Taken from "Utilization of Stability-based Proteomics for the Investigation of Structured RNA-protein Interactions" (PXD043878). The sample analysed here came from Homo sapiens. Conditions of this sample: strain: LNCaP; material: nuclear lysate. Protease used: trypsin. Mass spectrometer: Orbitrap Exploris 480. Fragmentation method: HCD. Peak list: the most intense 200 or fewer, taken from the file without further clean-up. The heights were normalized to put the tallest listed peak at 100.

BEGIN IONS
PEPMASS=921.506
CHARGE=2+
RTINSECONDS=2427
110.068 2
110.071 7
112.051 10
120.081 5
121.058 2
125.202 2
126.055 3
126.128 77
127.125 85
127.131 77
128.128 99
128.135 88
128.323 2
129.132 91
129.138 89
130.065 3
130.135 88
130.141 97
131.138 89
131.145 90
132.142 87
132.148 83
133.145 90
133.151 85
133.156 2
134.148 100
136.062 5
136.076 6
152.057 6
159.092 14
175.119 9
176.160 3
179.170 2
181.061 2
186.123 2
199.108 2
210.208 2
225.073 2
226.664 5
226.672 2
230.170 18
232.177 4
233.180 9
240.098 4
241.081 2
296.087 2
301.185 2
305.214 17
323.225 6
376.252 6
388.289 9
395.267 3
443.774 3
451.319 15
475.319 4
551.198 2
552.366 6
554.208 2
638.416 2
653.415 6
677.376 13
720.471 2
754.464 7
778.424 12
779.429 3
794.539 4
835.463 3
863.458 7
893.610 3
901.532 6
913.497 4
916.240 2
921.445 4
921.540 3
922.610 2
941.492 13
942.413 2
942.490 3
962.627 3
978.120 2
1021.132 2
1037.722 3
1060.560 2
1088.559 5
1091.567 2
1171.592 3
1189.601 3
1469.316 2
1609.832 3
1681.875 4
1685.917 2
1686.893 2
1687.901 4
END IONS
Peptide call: [Acetyl]-TDSK[TMTpro]YFTTTK[TMTpro]
P(correct): 99%
Matched intensity: 87%
Species: Homo sapiens
Observed mass: 1840.997 Da
What each peak is:
ion	m/z
y1	451.319
y2	552.366
y3	653.415
y4	754.464
y5	901.532
b4	778.424
b5	941.492
b6	1088.559
b7	1189.601
b2-H2O	241.081
b7-H2O	1171.592
a5	913.497
a6	1060.560
imm. F	120.081
imm. Y	136.076
tag ion	305.214
reporter ion	126.128
reporter ion	127.125
reporter ion	127.131
reporter ion	128.128
reporter ion	128.135
reporter ion	129.132
reporter ion	129.138
reporter ion	130.135
reporter ion	130.141
reporter ion	131.138
reporter ion	131.145
reporter ion	132.142
reporter ion	132.148
reporter ion	133.145
reporter ion	133.151
reporter ion	133.156
reporter ion	134.148
b4 13C	779.429
b5 13C	942.490